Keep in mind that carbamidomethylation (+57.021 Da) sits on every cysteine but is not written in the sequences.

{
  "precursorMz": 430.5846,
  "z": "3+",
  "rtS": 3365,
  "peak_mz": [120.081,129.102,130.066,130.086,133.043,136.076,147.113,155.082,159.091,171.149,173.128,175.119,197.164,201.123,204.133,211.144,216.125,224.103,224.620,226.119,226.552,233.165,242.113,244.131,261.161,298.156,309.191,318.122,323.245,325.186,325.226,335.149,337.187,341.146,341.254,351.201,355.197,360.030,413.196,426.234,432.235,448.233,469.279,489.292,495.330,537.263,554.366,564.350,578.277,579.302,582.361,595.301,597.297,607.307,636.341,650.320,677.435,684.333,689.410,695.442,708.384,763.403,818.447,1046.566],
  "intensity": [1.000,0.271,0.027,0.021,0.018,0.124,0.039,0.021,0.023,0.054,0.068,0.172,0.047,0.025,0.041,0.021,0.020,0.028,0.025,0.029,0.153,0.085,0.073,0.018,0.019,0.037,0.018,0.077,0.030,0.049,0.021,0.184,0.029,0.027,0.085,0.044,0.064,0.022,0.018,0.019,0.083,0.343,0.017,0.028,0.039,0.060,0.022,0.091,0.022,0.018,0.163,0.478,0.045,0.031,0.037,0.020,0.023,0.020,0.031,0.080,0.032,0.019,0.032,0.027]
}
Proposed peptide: KVIPGSLFICR
P(correct): 0.99
Chemical formula: C59H100N16O14S; Theoretical neutral mass: 1288.7326 Da; Share of listed intensity explained: 68%; Bond coverage: 7 of 10; Taxon: Fervidobacterium pennivorans; Stretches of unproven order: K1-I3, P4-G5
What each peak is: F immonium 120.08; y4 595.30; y3 448.23; y2 335.15; y1 175.12; b6 582.36; b6-18 564.35; b3 341.25; internal LF-28 233.17; b7 695.44; y2-17 318.12; internal PGS 242.11; internal SL-28 173.13; internal IPGS 355.20; b5 495.33; y4(2+) 298.16; y5 708.38; b3-18 323.25; internal PGS-18 224.10; internal SL 201.12; y3(2+) 224.62; b7-18 677.44; a6 554.37; y4-17 578.28; internal PG 155.08; b2-17 211.14; internal LF 261.16; C(cam) immonium 133.04
Likely interfering peptide: KDLSYFGEFGK, charge 3, m/z 430.88; its peaks: y1 147.11; y2 204.13; b2 244.13; y3 351.20; y5 537.26; b5 607.31; y6 684.33

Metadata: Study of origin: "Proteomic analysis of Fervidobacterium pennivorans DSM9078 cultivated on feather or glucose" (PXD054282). The sample analysed here came from Fervidobacterium pennivorans DSM 9078. The study asks which enzymes the thermophilic anaerobe Fervidobacterium pennivorans DSM 9078 uses to degrade chicken feather keratin. Cells were grown with feather or glucose as the sole carbon source, and both the cellular proteome and the exoproteome were analysed by label-free shotgun proteomics. The sample: strain: DSM 9078; genome: CP003260. Protein digestion was performed with trypsin. Instrument of acquisition: Orbitrap Exploris 480.